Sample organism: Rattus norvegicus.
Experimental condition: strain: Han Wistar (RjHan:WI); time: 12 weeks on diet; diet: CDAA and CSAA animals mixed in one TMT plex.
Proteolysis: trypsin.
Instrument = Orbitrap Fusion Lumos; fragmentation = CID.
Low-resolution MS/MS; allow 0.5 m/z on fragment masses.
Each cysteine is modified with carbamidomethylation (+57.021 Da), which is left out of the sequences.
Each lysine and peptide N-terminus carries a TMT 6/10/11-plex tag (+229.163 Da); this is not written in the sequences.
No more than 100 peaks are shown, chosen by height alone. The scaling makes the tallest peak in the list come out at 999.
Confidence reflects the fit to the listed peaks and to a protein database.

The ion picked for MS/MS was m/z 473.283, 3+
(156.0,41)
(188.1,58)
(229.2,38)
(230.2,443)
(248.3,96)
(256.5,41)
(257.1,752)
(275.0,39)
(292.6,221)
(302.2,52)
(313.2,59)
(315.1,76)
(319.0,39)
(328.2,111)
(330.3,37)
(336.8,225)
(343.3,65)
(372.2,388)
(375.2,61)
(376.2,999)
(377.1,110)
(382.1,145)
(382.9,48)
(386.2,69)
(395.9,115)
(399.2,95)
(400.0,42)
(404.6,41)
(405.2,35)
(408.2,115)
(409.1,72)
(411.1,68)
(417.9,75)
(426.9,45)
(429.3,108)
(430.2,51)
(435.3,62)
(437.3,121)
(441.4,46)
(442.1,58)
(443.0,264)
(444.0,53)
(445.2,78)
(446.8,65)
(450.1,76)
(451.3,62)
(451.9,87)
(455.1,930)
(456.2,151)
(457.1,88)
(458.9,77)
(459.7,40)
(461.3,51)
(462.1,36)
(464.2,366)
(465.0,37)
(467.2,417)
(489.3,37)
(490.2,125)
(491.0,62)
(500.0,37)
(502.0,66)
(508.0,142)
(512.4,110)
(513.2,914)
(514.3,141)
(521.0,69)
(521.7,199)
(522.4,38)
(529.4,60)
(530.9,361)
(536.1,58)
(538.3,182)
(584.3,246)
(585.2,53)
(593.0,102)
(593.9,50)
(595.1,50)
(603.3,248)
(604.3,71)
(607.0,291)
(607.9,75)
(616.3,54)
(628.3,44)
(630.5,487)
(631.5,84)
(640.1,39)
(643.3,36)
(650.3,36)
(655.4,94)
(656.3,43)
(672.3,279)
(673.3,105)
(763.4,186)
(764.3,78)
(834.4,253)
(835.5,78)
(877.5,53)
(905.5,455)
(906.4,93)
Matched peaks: 376.2 [y1 +K], 513.2 [y2 +H], 257.1 [y2++], 584.3 [y3 +A], 292.6 [y3++], 655.4 [y4 +A], 328.2 [y4++], 408.2 [y5++ +C], 538.3 [y7++ +FL], 343.3 [b1 +I], 490.2 [b2 +F], 603.3 [b3 +L], 763.4 [b4 +C], 382.1 [b4++], 834.4 [b5 +A], 905.5 [b6 +A], 521.7 [b7++ +H], 467.2 [parent-H2O+++], 377.1 [y1 isotope], 514.3 [y2 isotope], 585.2 [y3 isotope], 604.3 [b3 isotope], 656.3 [y4 isotope], 764.3 [b4 isotope], 835.5 [b5 isotope], 906.4 [b6 isotope]
Assignment: IFLCAAHK (secure, 99%)
Chemical formula: C60[13C]8H110N14[15N]2O14S; Monoisotopic mass: 1416.8317 Da; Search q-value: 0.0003; Measured neutral mass: 1416.827 Da; Order not fixed by the main ion series: none